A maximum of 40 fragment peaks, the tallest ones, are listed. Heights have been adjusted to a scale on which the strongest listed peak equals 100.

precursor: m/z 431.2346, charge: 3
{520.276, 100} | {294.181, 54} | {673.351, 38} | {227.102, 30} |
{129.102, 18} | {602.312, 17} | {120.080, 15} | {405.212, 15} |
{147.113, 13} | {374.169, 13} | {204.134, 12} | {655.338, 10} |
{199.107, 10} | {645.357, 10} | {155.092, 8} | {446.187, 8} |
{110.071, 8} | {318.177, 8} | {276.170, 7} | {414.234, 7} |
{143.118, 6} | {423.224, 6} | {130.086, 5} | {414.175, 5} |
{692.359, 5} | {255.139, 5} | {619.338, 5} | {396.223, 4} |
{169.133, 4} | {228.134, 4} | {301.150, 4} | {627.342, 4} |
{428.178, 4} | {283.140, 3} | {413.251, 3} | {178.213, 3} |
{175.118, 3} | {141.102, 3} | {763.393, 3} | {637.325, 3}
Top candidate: KVESTGAVPEFK
Conf.: almost certain, 99%
Formula: C58H94N14O19
Monoisotopic mass: 1290.6820 Da
Matched intensity: 77%
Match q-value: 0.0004
Residues the ladder does not order: K1-G6
Identified fragments:
* 120.08 = Imm-F
* 129.10 = y1-H2O+
* 130.09 = y1-NH3+
* 147.11 = y1+
* 199.11 = internal-PE-CO
* 227.10 = internal-PE
* 228.13 = internal-GAV
* 276.17 = y2-H2O+
* 294.18 = y2+
* 374.17 = internal-PEF
* 405.21 = y3-H2O+
* 423.22 = y3+
* 520.28 = y4+
* 602.31 = b6+
* 619.34 = y5+
* 645.36 = a7+
* 655.34 = b7-H2O+
* 673.35 = b7+

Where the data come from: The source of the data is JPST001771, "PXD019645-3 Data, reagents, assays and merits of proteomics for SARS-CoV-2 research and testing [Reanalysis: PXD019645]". Experimental condition: material: cells. enzyme=trypsin. Instrument of acquisition: Orbitrap Fusion Lumos.